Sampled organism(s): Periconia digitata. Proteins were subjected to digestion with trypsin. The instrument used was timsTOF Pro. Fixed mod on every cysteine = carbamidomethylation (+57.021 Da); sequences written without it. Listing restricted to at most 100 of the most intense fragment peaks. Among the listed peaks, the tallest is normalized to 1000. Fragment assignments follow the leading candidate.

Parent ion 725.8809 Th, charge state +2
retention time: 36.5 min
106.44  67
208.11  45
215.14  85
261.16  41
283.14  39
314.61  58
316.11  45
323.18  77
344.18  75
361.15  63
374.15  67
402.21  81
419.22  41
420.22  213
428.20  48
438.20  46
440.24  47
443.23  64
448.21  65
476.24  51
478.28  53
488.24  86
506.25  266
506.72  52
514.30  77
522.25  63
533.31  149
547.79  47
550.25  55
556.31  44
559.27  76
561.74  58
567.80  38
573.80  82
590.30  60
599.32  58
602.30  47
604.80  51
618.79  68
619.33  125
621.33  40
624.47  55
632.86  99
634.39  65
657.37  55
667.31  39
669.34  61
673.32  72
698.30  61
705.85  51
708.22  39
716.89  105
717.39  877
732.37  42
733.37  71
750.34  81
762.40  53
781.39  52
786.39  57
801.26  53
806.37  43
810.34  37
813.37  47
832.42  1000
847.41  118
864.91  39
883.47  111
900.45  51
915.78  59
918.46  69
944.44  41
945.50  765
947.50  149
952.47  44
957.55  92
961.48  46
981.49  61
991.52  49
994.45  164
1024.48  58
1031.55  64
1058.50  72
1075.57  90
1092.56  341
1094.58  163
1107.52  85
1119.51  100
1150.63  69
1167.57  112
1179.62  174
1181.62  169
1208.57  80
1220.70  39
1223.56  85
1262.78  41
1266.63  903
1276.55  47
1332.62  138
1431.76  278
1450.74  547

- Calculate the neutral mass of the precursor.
  A neutral mass of 1449.747 Da follows from (m/z − 1.00728) × 2.

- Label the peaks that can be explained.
  y3 +SWK	420.22
y4 +L	533.31
y6 +PS	717.39
y7 +D	832.42
y8 +I	945.50
y9 +F	1092.56
y10 +S	1179.62
y10(2+)	590.30
y11 +S	1266.63
b5	506.25
b6 +I	619.33
b9 +DPS	918.46
b10 +L	1031.55
y3-H2O	402.21
b5-H2O	488.24
b9-H2O	900.45
precursor-H2O(2+)	716.89
internal FI	261.16

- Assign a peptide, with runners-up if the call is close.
  AISSFIDPSLSWK
Confidence: 0.99

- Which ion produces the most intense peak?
  The ion y7 accounts for m/z 832.42: the last 7 residues (DPSLSWK), charge 1+.

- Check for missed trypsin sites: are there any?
  No, none.